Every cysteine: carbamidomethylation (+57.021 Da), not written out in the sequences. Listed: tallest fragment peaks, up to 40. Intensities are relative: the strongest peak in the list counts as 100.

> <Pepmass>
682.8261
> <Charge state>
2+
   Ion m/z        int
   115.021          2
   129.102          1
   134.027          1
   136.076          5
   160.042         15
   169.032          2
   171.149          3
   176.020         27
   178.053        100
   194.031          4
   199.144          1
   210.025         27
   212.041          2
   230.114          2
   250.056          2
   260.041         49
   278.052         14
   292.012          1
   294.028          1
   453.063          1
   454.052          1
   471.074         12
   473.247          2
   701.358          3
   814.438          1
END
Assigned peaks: 473.247 -> y4; 701.358 -> y6; 814.438 -> y7; 136.076 -> imm. Y
ID: DSYGQIIDSPNR
Reliability: 90%
Molecular formula: C57H89N17O22
Calculated mass: 1363.6368 Da
Precursor mass error: +0.6 ppm
Cleavages seen: 3 of 11
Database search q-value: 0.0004
Order not shown by the fragments: D1-Q5, I7-D8, S9-R12

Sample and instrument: Proteins were subjected to digestion with trypsin. Run on Orbitrap Fusion. Where isotope peaks gave a fragment's charge, it was converted to its singly charged m/z.